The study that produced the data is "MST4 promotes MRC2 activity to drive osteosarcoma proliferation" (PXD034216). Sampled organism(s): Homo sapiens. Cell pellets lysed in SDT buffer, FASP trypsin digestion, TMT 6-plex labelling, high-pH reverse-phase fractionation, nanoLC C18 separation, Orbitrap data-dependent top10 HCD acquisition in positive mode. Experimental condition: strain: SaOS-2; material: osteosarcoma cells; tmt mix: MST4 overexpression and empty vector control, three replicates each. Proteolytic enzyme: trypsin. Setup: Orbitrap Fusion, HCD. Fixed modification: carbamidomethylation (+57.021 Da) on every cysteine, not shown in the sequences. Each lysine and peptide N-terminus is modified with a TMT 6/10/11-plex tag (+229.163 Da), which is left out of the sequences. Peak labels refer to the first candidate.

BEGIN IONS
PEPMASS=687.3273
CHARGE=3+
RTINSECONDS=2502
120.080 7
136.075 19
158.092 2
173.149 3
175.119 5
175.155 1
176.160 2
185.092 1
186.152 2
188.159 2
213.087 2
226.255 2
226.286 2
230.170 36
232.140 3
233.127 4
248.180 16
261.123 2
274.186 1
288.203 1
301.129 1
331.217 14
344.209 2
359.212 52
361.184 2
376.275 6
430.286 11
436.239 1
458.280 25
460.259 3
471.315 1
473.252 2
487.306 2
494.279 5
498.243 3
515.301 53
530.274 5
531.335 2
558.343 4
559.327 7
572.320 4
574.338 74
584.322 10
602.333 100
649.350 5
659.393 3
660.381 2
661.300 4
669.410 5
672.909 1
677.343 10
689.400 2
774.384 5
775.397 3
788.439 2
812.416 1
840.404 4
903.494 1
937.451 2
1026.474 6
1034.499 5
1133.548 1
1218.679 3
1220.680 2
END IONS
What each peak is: y1 (175.119), y2 (232.140), y3 (361.184), y4 (498.243), y5 (661.300), y6 (774.384), y7 (937.451), y8 (1034.499), b1 (344.209), b2 (473.252), b3 (530.274), b4 (677.343), b5 (840.404), b7 (1026.474), y1-NH3 (158.092), a4 (649.350), immonium F (120.080), immonium Y (136.075), tag ion (230.170)
Assignment: NEGFYADPYLYHEGR
Confidence in the match: fairly high
Modifications: only the fixed ones | Calculated mass: 2058.9638 Da | Matched intensity: 22% | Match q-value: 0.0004 | Protein: Sickle tail protein homolog (KIAA1217, Q5T5P2) | Protein positions: 389-403 | Species: Homo sapiens | Precursor neutral mass: 2058.960 Da